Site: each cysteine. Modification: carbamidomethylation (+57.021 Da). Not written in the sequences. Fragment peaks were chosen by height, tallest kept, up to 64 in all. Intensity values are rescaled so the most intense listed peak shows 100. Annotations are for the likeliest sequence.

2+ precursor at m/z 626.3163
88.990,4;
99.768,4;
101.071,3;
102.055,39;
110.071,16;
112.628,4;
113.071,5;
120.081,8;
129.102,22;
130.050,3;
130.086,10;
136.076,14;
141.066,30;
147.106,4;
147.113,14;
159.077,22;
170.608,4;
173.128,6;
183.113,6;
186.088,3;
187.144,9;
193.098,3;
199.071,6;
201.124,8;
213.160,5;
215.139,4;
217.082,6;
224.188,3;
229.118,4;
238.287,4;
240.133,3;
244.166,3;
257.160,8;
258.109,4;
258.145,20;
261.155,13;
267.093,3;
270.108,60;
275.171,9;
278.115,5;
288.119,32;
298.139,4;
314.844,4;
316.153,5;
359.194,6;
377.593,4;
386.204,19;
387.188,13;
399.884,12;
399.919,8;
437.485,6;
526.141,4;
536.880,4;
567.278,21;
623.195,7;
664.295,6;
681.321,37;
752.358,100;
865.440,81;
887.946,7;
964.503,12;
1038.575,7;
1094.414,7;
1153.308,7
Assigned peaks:
  147.113 y1 +K
  275.171 y2 +Q
  567.278 y4 +YE
  681.321 y5 +N
  752.358 y6 +A
  865.440 y7 +L
  964.503 y8 +V
  159.077 b2 +AS
  288.119 b3 +E
  387.188 b4 +V
  129.102 y1-H2O
  130.086 y1-NH3
  257.160 y2-H2O
  258.145 y2-NH3
  386.204 y3-H2O
  664.295 y5-NH3
  141.066 b2-H2O
  270.108 b3-H2O
  359.194 a4
  186.088 AN internal
  199.071 SE-H2O internal
  201.124 EV-CO internal
  213.160 VL internal
  217.082 SE internal
  229.118 EV internal
  258.109 EQ internal
  278.115 NY internal
  298.139 SEV-H2O internal
  316.153 SEV internal
  101.071 imm(Q)
  102.055 imm(E)
  136.076 imm(Y)
First choice: ASEVLANYEQK
Reliability: secure, 99%
Monoisotopic mass: 1250.6143 Da
Precursor mass error: +3.0 ppm
Share of listed intensity explained: 77%
Taxon: Schistosoma mansoni
Observed mass: 1250.618 Da

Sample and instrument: Sampled organism(s): Schistosoma mansoni. Sample details: material: esophageal fragment; time: adult, 45 days after mouse infection. Protease: trypsin.